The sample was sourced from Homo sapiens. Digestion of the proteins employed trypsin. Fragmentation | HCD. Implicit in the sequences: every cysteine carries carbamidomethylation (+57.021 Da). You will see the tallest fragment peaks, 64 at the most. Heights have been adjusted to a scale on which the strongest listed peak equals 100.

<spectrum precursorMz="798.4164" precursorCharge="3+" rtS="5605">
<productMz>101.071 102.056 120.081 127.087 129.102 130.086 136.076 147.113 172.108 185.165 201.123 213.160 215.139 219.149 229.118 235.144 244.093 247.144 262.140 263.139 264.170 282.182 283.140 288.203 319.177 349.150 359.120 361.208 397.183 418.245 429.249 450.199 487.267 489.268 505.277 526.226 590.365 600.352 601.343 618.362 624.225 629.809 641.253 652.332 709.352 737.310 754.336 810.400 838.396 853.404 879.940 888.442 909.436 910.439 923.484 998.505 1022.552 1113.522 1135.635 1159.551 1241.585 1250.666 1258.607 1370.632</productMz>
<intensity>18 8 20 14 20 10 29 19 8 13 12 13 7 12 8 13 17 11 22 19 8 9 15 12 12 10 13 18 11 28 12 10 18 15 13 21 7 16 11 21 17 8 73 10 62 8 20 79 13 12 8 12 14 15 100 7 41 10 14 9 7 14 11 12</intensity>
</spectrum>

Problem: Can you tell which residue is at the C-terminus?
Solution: Lysine [K].

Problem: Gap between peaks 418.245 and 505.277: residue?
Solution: The residue matching the gap of 87.032 is serine (S), residue mass 87.032.

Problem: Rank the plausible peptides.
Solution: (carb)-VFKSLPGQNEDLVLTGYQVDK
Reliability: fairly high

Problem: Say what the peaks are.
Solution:
147.113  y1+
262.140  y2+
361.208  y3+
489.268  y4+
652.332  y5+
709.352  y6+
810.400  y7+
923.484  y8+
1022.552  y9+
1135.635  y10+
1250.666  y11+
888.442  y16++
418.245  b3+
505.277  b4+
618.362  b5+
1258.607  b11+
629.809  b11++
129.102  y1-H2O+
130.086  y1-NH3+
487.267  b4-H2O+
600.352  b5-H2O+
1241.585  b11-NH3+
590.365  a5+
185.165  int. LV-CO
201.123  int. SL
213.160  int. LV
215.139  int. LT
229.118  int. DL
244.093  int. NE
283.140  int. PGQ
349.150  int. GYQ
359.120  int. NED
397.183  int. PGQN
450.199  int. TGYQ
526.226  int. PGQNE
641.253  int. PGQNED
101.071  imm. Q
102.056  imm. E
120.081  imm. F
136.076  imm. Y

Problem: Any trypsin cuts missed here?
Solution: Missed cleavage count: 1; located after K3.

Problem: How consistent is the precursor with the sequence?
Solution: The deviation from the calculated m/z of 798.4164 is 0.0 ppm.

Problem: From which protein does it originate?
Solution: Cystatin-A (CSTA, P01040), residues 69 to 89.

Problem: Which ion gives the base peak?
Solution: It is y8+ at m/z 923.484: the last 8 residues (LTGYQVDK), charge 1+.